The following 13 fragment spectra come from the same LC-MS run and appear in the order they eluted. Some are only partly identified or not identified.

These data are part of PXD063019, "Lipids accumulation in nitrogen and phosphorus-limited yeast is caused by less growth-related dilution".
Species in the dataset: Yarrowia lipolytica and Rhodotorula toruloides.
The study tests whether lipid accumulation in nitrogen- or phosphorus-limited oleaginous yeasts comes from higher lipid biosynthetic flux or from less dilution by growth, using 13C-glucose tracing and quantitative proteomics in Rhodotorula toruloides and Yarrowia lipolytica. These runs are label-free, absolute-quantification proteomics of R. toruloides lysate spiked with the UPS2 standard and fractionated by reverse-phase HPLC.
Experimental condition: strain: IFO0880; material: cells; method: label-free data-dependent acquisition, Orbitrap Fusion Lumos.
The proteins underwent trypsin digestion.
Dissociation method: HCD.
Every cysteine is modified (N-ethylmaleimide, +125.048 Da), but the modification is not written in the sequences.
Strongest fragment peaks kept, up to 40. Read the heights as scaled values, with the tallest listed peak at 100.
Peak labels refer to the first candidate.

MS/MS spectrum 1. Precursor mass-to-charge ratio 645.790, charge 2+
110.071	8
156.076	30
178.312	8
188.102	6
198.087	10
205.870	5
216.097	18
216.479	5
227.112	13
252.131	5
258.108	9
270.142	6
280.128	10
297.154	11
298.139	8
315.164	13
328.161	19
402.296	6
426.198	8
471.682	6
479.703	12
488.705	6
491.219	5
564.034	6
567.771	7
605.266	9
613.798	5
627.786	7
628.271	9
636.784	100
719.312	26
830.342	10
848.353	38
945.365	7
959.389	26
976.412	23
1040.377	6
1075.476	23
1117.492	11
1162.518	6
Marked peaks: none made
Suggested sequence: not identified
Neutral mass: 1289.565 Da

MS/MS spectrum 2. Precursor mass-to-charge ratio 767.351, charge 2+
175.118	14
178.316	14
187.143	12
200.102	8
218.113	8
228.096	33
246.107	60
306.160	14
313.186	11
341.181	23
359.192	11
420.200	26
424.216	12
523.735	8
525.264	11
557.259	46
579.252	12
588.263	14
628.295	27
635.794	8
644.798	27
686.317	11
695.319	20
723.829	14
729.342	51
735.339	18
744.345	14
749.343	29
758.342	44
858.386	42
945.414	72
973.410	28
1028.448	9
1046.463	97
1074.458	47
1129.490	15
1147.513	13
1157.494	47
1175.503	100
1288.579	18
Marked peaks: none made
Suggested sequence: no reliable match
Neutral mass: 1532.687 Da

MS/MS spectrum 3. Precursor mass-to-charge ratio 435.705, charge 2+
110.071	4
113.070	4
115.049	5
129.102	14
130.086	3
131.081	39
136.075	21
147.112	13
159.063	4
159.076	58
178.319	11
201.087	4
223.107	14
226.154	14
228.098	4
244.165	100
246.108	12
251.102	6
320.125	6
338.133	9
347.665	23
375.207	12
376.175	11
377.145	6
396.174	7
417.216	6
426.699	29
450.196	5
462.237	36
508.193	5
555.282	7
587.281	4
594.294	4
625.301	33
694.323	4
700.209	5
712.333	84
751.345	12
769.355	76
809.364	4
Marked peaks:
m/z 129.102: y1-H2O
m/z 130.086: y1-NH3
m/z 131.081: a2
m/z 136.075: imm. Y
m/z 147.112: y1
m/z 159.076: b2
m/z 223.107: y4-NH3^2
m/z 226.154: y2-H2O
m/z 228.098: b3-H2O
m/z 244.165: y2
m/z 246.108: b3
m/z 251.102: SY internal
m/z 320.125: SYS-H2O internal
m/z 338.133: SYS internal
m/z 347.665: y6-H2O^2
m/z 375.207: y3
m/z 376.175: y7-H2O^2
m/z 426.699: precursor-H2O^2
m/z 462.237: y4
m/z 625.301: y5
m/z 694.323: y6-H2O
m/z 712.333: y6
m/z 751.345: y7-H2O
m/z 769.355: y7
Suggested sequence: TGSYSMPK
Est. probability: 99%
Theoretical neutral mass: 869.3953 Da; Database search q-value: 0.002; Neutral mass: 869.395 Da

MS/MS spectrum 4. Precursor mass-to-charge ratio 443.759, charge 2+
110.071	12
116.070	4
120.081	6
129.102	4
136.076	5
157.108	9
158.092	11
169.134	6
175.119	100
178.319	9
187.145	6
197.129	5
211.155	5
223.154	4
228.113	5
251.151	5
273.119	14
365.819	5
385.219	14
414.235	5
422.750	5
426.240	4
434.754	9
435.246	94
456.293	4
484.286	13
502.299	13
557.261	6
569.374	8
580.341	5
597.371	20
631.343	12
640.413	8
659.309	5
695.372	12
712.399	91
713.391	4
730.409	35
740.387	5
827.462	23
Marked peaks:
m/z 157.108: y1-H2O
m/z 158.092: y1-NH3
m/z 175.119: y1
m/z 273.119: y2-NH3
m/z 385.219: b3
m/z 434.754: precursor-H2O^2
m/z 435.246: precursor-NH3^2
m/z 456.293: a4
m/z 484.286: b4
m/z 502.299: y4
m/z 569.374: a5
m/z 580.341: b5-NH3
m/z 597.371: b5
m/z 631.343: y5
m/z 695.372: b6-NH3
m/z 712.399: b6
m/z 730.409: y6
Suggested sequence: RVEVLDR
Est. probability: 98%
Theoretical neutral mass: 885.5032 Da; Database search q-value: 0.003; Neutral mass: 885.503 Da

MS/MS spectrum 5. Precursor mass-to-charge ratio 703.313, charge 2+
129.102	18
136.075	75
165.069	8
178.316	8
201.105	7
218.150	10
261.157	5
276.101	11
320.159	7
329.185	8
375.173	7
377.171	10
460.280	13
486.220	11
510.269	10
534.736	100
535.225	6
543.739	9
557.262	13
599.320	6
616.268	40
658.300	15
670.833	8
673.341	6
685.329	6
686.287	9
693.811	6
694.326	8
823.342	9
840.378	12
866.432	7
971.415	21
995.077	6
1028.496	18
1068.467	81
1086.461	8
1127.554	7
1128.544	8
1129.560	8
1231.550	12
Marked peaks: none made
Suggested sequence: not identified
Neutral mass: 1404.611 Da

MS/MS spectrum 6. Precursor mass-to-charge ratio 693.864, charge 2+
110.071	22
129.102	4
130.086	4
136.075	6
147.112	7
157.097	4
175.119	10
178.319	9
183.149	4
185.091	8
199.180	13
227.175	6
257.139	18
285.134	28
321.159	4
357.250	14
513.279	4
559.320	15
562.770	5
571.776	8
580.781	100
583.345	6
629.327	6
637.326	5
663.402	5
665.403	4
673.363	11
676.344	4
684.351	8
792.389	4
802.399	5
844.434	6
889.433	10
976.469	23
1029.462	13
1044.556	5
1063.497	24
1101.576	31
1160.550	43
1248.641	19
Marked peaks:
m/z 157.097: PS-CO internal
m/z 175.119: y1
m/z 185.091: PS internal
m/z 199.180: a2
m/z 227.175: b2
m/z 559.320: y5
m/z 571.776: y11-H2O^2
m/z 580.781: y11^2
m/z 637.326: y12^2
m/z 673.363: y6
m/z 802.399: y7
m/z 889.433: y8
m/z 976.469: y9
m/z 1063.497: y10
m/z 1160.550: y11
Suggested sequence: LLPSSSENPSSLR
Est. probability: 99%
Theoretical neutral mass: 1385.7151 Da; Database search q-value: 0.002; Neutral mass: 1385.713 Da

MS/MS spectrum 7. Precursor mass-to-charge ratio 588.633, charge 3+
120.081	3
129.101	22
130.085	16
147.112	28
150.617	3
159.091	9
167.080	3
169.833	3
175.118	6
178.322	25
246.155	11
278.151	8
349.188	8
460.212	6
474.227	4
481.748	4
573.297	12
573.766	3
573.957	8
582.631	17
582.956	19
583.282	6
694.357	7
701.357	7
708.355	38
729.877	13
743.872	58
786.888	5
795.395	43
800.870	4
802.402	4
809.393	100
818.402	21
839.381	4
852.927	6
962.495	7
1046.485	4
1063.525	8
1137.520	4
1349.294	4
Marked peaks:
m/z 129.101: y1-H2O
m/z 130.085: y1-NH3
m/z 147.112: y1
m/z 159.091: imm. W
m/z 278.151: y2
m/z 349.188: y3
m/z 460.212: b4
m/z 481.748: y8^2
m/z 573.297: b5
m/z 582.631: precursor-H2O^3
m/z 582.956: precursor-NH3^3
m/z 701.357: b6
m/z 708.355: b12^2
m/z 743.872: b13^2
m/z 795.395: y14-H2O^2
m/z 800.870: b14-NH3^2
m/z 802.402: b7
m/z 809.393: b14^2
m/z 962.495: y8
m/z 1063.525: y9
Suggested sequence: RDTSIQTWARAEAMK
Est. probability: 98%
Theoretical neutral mass: 1762.8785 Da; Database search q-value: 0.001; Neutral mass: 1762.877 Da

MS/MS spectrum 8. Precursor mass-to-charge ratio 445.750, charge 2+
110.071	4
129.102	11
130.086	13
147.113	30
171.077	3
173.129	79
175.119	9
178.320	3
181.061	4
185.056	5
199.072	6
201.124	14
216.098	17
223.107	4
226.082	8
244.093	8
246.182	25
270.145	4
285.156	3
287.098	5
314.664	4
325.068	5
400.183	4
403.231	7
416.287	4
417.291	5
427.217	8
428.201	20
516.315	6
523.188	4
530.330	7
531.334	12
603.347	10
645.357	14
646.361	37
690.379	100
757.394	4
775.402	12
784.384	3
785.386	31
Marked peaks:
m/z 173.129: a2
m/z 175.119: y1
m/z 201.124: b2
m/z 270.145: b3-H2O
m/z 403.231: y3
m/z 516.315: y4
m/z 603.347: y5
m/z 690.379: y6
Suggested sequence: SISSLIDR
Est. probability: 90%
Theoretical neutral mass: 889.4869 Da; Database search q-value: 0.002; Neutral mass: 889.485 Da

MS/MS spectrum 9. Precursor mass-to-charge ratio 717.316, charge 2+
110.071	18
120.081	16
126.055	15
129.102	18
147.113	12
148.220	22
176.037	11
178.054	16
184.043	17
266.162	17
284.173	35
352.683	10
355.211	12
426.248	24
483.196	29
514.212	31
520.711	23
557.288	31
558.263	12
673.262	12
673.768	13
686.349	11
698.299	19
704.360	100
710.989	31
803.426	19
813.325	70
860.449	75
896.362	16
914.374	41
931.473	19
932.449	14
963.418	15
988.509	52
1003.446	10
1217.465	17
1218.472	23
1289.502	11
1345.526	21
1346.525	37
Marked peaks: none made
Suggested sequence: not identified
Neutral mass: 1432.617 Da

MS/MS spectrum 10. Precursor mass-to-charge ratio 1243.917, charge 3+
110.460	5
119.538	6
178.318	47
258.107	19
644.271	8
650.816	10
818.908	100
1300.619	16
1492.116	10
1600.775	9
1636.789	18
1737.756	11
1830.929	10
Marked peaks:
m/z 258.107: b3
m/z 650.816: y12^2
m/z 818.908: y16^2
m/z 1300.619: y12
m/z 1636.789: y16
Suggested sequence: DAAVSSPTANGTSSHSSGPAPVDPPAAPSLGSFSPSHER
Est. probability: 60%
Neutral mass: 3728.729 Da

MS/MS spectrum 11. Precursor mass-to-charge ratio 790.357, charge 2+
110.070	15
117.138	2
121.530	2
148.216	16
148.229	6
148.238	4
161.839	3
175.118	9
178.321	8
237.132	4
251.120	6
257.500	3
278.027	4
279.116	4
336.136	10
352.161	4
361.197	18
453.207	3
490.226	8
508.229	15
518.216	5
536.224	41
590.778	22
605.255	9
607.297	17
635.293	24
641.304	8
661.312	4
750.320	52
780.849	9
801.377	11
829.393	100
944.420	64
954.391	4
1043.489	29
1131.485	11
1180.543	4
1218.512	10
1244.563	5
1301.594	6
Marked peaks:
m/z 251.120: a2
m/z 279.116: b2
m/z 336.136: b3
m/z 490.226: y5
m/z 605.255: y6
m/z 635.293: b6
m/z 801.377: y8
m/z 1131.485: y12
m/z 1244.563: y13
m/z 1301.594: y14
Suggested sequence: MFGLGEGSPVDGNGDK
Est. probability: 90%
Theoretical neutral mass: 1578.6984 Da; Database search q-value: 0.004; Neutral mass: 1578.699 Da

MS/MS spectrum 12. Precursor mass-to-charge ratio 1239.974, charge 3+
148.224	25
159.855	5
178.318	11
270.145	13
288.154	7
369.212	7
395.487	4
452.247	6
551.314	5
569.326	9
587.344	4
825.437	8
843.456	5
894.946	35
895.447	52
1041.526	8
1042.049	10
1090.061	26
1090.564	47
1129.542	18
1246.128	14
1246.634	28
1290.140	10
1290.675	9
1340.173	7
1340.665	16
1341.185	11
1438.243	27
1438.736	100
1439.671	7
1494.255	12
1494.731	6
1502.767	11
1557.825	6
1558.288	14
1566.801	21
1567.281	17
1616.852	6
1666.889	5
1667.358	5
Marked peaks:
m/z 270.145: b3-H2O
m/z 288.154: b3
m/z 369.212: b4-H2O
m/z 569.326: b6-H2O
m/z 587.344: b6
m/z 825.437: b8-H2O
m/z 843.456: b8
m/z 894.946: y17^2
m/z 895.447: y17^2 13C
m/z 1041.526: y20^2
m/z 1090.061: y21^2
m/z 1090.564: y21^2 13C
m/z 1129.542: y11
m/z 1246.128: y24^2
m/z 1246.634: y24^2 13C
m/z 1340.173: y26^2
m/z 1340.665: y26^2 13C
m/z 1438.243: y28^2
Suggested sequence: SLSVTVQQPVTSPTNPPPVPPPPRDPAVESAEAEAR
Est. probability: 90%
Theoretical neutral mass: 3716.9010 Da; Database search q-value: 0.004; Neutral mass: 3716.900 Da

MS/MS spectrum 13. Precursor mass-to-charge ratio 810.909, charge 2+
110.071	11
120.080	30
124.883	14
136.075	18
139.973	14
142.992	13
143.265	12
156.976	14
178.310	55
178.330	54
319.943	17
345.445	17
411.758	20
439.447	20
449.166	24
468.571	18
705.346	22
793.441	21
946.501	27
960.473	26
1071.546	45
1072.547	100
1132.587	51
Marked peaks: none made
Suggested sequence: unknown
Neutral mass: 1619.803 Da